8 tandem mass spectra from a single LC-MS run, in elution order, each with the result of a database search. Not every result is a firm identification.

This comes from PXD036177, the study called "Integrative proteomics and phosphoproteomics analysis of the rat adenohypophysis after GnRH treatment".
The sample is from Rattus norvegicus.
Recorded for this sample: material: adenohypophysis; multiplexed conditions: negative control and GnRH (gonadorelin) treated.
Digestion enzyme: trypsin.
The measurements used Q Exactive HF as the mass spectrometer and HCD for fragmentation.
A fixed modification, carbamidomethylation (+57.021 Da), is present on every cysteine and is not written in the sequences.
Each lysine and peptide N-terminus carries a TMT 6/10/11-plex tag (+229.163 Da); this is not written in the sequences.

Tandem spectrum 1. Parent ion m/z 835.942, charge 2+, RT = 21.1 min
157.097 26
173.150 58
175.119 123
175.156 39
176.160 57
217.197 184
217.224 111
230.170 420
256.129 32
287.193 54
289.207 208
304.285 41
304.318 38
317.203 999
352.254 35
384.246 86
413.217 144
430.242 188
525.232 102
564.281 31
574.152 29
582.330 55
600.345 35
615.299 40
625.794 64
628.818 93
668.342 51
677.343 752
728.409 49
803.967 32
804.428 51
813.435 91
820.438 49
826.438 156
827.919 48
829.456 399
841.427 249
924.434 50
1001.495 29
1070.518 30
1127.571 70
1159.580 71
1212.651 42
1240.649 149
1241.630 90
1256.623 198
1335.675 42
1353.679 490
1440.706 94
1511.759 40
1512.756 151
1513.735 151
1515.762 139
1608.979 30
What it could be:
* SPPGTGDTQGLPASR via the M+1 peak, secure
Interpreted peaks:
317.203: b1
677.343: y14(2+)
1353.679: y14
230.170: intact tag
829.456: y8
841.427: b7
289.207: a1
1256.623: y13
430.242: y4
826.438: precursor-H2O(2+)
1240.649: b11
413.217: y4-NH3
175.119: y1
525.232: internal PPGTGD
628.818: y13(2+)
813.435: a7
1159.580: y12
1127.571: b10
582.330: y6-H2O
668.342: y14-H2O(2+)
728.409: y7
1335.675: y14-H2O
1212.651: a11
600.345: y6
256.129: internal PGT
1070.518: b9
1001.495: y10

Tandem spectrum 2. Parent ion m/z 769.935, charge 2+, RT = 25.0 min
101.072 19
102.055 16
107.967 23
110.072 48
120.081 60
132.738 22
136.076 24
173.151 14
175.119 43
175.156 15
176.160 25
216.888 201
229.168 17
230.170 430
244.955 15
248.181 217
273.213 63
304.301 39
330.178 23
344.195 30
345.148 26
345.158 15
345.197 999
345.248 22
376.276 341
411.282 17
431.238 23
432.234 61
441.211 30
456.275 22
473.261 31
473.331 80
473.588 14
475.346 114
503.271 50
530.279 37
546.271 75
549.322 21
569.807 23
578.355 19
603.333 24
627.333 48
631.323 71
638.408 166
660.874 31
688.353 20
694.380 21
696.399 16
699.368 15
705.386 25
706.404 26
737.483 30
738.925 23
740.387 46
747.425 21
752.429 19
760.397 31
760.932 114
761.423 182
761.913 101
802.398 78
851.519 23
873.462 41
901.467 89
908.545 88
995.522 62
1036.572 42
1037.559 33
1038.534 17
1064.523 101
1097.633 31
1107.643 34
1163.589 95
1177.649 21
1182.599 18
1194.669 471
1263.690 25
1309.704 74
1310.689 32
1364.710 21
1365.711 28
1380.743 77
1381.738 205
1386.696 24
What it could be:
* N[+0.9840]SAQGNVYVK, secure
Interpreted peaks:
345.197: b1
1194.669: y9
230.170: intact tag
376.276: y1
761.423: precursor-NH3(2+)
638.408: y3
475.346: y2
760.932: precursor-H2O(2+)
1064.523: b8
1163.589: b9
901.467: b7
908.545: y6
802.398: b6
631.323: b4
432.234: b2
503.271: b3
873.462: a7
1107.643: y8
737.483: y4
603.333: a4
136.076: immonium Y
851.519: y5
1177.649: y9-NH3
688.353: b5
101.072: immonium Q

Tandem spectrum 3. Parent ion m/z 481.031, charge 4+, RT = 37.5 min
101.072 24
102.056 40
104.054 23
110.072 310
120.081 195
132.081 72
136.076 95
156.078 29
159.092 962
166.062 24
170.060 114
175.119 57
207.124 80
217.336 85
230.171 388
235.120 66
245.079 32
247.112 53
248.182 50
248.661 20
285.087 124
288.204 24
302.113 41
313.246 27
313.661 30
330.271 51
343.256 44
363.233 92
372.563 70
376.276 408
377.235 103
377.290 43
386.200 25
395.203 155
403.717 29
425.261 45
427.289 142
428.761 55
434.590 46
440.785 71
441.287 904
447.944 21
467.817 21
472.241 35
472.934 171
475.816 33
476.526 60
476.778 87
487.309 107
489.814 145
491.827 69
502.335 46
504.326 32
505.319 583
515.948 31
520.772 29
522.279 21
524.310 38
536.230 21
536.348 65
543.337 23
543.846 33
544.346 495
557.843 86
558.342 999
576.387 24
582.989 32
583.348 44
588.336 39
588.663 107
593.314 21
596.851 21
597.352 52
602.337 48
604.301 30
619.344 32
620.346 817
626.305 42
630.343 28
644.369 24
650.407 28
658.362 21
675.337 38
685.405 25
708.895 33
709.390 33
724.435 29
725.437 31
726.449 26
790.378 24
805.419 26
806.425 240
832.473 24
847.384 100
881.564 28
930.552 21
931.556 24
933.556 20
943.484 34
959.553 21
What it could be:
* FFKPHWDEK, secure
Interpreted peaks:
558.342: b5(2+)
159.092: immonium W
441.287: b3(2+)
620.346: y3
505.319: y2
376.276: y1
230.171: intact tag
110.072: immonium H
806.425: y4
120.081: immonium F
472.934: b7(3+)
395.203: y4-NH3(2+)
489.814: b4(2+)
487.309: y2-H2O
377.235: b1
476.778: precursor-NH3(4+)
207.124: internal PH-CO
372.563: b5(3+)
235.120: internal PH
476.526: precursor-H2O(4+)
602.337: y3-H2O
434.590: b6(3+)
302.113: internal WD
102.056: immonium E
524.310: b2
472.241: y5(2+)
943.484: y5
708.895: b7(2+)
245.079: internal DE
515.948: b8(3+)
520.772: y6(2+)
403.717: y4(2+)
881.564: b3

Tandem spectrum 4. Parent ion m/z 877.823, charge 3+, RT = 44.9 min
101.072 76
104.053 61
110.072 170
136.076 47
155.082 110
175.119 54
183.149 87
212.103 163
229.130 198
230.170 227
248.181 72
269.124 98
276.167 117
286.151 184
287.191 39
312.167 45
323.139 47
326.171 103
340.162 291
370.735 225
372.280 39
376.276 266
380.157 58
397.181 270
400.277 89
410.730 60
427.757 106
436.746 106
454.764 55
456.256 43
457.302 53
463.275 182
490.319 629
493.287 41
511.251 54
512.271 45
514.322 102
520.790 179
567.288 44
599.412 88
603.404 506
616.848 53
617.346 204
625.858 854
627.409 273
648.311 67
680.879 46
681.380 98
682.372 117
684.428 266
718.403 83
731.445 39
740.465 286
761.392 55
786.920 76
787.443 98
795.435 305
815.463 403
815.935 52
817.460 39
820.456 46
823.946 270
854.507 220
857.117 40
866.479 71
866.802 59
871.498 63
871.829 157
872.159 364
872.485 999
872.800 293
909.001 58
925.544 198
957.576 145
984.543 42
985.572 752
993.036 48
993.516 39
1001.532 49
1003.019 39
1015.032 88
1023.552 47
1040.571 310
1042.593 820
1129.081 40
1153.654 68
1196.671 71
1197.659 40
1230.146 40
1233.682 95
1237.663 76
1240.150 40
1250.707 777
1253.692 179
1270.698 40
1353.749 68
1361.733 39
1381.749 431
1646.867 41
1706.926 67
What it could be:
* GLGGIGMGLGPGGQPIDANHLNK, secure
Interpreted peaks:
872.485: b8
625.858: y9(2+)
1042.593: b10
1250.707: y9
985.572: b9
490.319: y2
603.404: y3
1381.749: b14
815.463: b7
1040.571: y7
795.435: y13(2+)
340.162: internal PGGQ
740.465: y4
627.409: b5
823.946: y14(2+)
684.428: b6
376.276: y1
230.170: intact tag
370.735: y4(2+)
854.507: y5
617.346: y9-NH3(2+)
925.544: y6
463.275: y6(2+)
520.790: y7(2+)
1253.692: b13
110.072: immonium H
212.103: internal GPG
957.576: a9
155.082: internal GP
427.757: y5(2+)
326.171: internal PID
514.322: b4
269.124: internal GPGG
681.380: y10-NH3(2+)
1233.682: y9-NH3
400.277: b2
599.412: a5
1015.032: b20(2+)
718.403: y11(2+)
786.920: y13-NH3(2+)
101.072: immonium Q
1196.671: b12
1353.749: a14
1153.654: y8
648.311: internal PIDANH
1706.926: b17
104.053: immonium M
909.001: y16(2+)
454.764: y6-NH3(2+)
511.251: internal PIDAN
457.302: b3
616.848: y9-H2O(2+)
1023.552: y7-NH3
680.879: y10-H2O(2+)
512.271: y7-NH3(2+)
1361.733: y10-NH3
372.280: a2
287.191: b1

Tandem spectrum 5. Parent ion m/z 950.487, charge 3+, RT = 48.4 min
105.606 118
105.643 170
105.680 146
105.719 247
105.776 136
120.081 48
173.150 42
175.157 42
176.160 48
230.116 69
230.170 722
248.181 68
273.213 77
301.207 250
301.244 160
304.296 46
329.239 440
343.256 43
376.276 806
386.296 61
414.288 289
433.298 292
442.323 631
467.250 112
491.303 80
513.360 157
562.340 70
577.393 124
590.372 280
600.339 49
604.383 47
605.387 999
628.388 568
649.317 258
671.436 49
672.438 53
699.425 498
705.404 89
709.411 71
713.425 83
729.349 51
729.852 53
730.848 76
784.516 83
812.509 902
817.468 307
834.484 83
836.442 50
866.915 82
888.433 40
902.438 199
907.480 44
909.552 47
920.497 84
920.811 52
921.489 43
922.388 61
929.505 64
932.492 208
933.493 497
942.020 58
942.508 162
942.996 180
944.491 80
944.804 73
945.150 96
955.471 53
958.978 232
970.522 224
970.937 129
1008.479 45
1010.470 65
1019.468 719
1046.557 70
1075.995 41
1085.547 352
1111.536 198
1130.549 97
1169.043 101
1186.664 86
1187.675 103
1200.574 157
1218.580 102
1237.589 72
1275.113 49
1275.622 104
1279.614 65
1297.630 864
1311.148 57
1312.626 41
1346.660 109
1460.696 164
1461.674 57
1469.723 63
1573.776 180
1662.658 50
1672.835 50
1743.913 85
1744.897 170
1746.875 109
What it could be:
* AIVDALPPPCESACALPMDVDK and a sodium ion in place of a proton (+21.982 Da), position not fixed by the fragments, probable
Interpreted peaks:
812.509: b6
376.276: y1
230.170: intact tag
1019.468: y16(2+)
628.388: b4
699.425: b5
933.493: y6
414.288: b2
590.372: y3
301.207: b1
1111.536: y18(2+)
513.360: b3
970.937: y15(2+)
467.250: y6(2+)
1275.622: y21(2+) isotope
1218.580: y20(2+)
1169.043: y19(2+)
705.404: y4
784.516: a6
491.303: y2
273.213: a1
944.804: precursor-NH3(3+)
1010.470: y16-H2O(2+)
386.296: a2
836.442: y5
1275.113: y21(2+)

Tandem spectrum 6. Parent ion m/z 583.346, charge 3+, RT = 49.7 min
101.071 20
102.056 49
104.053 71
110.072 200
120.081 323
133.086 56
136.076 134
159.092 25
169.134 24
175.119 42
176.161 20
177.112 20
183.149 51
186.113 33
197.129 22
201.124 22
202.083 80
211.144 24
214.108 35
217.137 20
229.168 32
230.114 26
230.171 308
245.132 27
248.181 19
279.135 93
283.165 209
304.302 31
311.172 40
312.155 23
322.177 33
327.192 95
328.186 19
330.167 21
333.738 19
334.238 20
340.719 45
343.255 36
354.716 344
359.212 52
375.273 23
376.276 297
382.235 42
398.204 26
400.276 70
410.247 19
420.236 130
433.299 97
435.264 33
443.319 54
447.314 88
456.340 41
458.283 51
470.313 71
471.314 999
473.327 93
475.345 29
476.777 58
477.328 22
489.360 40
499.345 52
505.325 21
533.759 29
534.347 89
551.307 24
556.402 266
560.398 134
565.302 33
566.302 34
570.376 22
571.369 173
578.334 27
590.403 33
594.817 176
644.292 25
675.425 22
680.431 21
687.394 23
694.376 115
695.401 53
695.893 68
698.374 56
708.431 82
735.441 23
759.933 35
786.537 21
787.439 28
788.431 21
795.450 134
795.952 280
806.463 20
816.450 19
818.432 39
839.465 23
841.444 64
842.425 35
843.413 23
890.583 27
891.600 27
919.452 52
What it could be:
* EVLHMLVDLAK with a sodium ion in place of a proton (+21.982 Da) (unlocalised), probable
Interpreted peaks:
354.716: b4(2+)
230.171: intact tag
376.276: y1
110.072: immonium H
594.817: b8(2+)
571.369: b3
560.398: y3
420.236: b5(2+)
447.314: y2
708.431: b4
104.053: immonium M
476.777: b6(2+)
359.212: b1
458.283: b2
102.056: immonium E
839.465: b5
680.431: a4

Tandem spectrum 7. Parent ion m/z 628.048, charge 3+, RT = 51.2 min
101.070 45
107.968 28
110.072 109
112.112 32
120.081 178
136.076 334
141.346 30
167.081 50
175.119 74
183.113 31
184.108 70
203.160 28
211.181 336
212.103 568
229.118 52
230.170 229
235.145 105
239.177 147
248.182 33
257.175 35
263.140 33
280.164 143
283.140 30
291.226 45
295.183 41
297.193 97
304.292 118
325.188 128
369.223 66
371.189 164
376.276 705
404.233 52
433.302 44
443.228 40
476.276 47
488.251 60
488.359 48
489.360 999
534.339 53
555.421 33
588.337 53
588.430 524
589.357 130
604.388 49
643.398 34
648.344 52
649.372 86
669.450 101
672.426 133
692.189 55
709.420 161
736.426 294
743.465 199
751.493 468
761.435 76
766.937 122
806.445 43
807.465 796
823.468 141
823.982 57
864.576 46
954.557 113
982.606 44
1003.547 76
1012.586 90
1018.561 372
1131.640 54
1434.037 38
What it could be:
* M[+15.9949]VLFAPNIYVLK, secure
Interpreted peaks:
489.360: y2
807.465: b5
376.276: y1
212.103: internal PN
588.430: y3
751.493: y4
1018.561: b7
136.076: immonium Y
736.426: b4
230.170: intact tag
743.465: b5-CH4SO
120.081: immonium F
672.426: b4-CH4SO
589.357: b3
325.188: internal PNI
954.557: b7-CH4SO
235.145: internal YV-CO
184.108: internal PN-CO
488.251: internal PNIY
1131.640: b8
476.276: b2
864.576: y5
263.140: internal YV
283.140: internal APN

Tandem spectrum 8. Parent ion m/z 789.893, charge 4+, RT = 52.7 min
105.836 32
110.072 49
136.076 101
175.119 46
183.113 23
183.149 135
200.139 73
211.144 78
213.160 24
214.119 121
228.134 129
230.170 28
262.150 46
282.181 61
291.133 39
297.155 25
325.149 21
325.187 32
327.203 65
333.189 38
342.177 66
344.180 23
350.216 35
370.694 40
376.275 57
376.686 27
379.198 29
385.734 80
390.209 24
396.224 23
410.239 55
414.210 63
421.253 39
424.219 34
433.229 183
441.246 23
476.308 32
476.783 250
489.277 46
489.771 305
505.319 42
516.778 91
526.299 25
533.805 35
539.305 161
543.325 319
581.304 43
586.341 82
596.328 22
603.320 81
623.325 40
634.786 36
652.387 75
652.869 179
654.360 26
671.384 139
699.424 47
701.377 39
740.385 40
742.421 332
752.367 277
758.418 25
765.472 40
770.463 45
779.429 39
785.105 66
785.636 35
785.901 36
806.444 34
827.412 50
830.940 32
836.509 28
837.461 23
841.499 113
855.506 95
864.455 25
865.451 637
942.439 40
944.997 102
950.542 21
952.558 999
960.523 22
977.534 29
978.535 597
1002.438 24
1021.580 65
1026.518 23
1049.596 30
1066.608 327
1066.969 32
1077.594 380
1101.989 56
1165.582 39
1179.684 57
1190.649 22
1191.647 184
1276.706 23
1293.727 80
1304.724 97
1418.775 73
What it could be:
* VEQIAAIAQELNELDYYDSHNVNTR with a sodium ion in place of a proton (+21.982 Da); the site is not settled, uncertain
Interpreted peaks:
841.499: b6
136.076: immonium Y
586.341: b3
603.320: y5
414.210: y7(2+)
1101.989: y18(2+)
827.412: y7
110.072: immonium H
699.424: b4
175.119: y1
489.277: y4
770.463: b5
740.385: y6
942.439: y8
370.694: y6(2+)
634.786: y10(2+)
785.636: precursor-NH3(4+)
230.170: intact tag
390.209: y3
1002.438: y16(2+)